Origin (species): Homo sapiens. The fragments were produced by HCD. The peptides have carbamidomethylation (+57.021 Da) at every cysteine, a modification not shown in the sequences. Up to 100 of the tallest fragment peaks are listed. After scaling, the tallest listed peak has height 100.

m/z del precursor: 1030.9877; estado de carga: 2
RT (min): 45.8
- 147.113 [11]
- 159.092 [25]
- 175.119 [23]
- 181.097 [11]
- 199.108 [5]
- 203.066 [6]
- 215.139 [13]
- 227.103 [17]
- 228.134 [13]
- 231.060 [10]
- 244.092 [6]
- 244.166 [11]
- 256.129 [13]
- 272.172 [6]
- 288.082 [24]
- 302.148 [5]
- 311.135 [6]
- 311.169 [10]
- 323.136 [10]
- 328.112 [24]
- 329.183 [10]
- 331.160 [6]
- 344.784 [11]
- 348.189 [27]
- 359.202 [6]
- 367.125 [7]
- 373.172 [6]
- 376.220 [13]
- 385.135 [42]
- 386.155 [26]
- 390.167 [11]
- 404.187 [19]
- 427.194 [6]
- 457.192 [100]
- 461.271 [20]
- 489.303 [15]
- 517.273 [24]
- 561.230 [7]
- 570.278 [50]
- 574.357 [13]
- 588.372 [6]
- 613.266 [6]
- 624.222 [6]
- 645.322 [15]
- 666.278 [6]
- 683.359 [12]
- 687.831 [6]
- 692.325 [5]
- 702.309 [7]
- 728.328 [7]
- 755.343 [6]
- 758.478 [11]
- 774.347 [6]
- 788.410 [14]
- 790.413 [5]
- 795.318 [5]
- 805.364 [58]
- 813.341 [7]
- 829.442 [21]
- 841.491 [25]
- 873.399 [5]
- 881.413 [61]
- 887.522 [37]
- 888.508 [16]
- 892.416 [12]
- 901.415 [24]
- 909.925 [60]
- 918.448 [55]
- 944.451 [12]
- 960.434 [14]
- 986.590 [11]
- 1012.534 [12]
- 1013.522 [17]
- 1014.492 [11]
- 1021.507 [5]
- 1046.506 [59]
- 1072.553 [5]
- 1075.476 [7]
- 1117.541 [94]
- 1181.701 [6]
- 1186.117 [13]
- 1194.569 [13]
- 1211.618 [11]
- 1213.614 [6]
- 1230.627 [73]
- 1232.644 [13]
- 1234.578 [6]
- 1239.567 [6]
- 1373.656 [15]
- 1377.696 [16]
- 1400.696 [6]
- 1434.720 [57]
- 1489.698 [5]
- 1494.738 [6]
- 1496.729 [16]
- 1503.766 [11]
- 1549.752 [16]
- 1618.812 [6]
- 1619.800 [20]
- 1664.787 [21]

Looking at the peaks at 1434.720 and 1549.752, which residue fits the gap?
The gap is 115.032, which matches aspartate (D), residue mass 115.027.

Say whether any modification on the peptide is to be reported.
Yes. What should be reported: deamidation on N5.

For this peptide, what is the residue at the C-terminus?
The residue is arginine (R).

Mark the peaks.
175.119 -> y1 | 203.066 -> internal N(+0.98)D-CO | 215.139 -> a2 | 228.134 -> internal LN | 231.060 -> internal N(+0.98)D | 288.082 -> internal N(+0.98)DG | 328.112 -> internal PN(+0.98)D | 385.135 -> internal GPN(+0.98)D | 404.187 -> y3 | 517.273 -> y4 | 666.278 -> b7-H2O | 805.364 -> y6 | 813.341 -> b8-H2O | 881.413 -> y15(2+) | 901.415 -> y7-NH3 | 909.925 -> y16(2+) | 918.448 -> y7 | 1046.506 -> y8 | 1117.541 -> y9 | 1213.614 -> y10-NH3 | 1230.627 -> y10 | 1377.696 -> y11 | 1434.720 -> y12 | 1549.752 -> y13 | 1664.787 -> y14

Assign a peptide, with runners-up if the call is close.
EIGPN(+0.98)DGFLAQLCQLNDR (confidence 99%)